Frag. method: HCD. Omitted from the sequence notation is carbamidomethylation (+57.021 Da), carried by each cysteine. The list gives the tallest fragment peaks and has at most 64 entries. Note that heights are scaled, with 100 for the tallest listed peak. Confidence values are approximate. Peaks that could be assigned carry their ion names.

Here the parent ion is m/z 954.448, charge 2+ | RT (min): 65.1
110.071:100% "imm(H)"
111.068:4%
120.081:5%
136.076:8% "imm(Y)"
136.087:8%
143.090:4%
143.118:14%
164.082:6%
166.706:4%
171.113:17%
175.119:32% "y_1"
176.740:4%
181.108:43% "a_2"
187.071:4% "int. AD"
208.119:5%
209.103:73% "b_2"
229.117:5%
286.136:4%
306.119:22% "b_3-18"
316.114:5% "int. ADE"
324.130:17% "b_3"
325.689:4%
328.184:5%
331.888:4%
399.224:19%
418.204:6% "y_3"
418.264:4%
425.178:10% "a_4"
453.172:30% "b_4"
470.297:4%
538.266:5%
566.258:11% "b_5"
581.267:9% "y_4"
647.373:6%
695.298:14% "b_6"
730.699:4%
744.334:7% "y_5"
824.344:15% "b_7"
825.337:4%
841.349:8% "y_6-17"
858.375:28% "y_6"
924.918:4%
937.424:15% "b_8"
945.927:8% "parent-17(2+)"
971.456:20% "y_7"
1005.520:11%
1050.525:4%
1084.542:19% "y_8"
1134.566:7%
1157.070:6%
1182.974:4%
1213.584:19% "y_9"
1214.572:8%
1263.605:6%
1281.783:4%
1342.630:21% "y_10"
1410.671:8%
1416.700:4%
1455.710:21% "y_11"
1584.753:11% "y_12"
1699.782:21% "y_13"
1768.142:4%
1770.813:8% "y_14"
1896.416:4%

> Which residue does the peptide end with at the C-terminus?
R, that is, arginine.

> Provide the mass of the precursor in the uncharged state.
1906.881 Da. Working: subtract the proton mass 1.00728 from the m/z, then multiply by 2.

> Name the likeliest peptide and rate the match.
1. HADELEELINYYQDR 0.99

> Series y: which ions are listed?
y1, y3, y4, y5, y6, y7, y8, y9, y10, y11, y12, y13 and y14.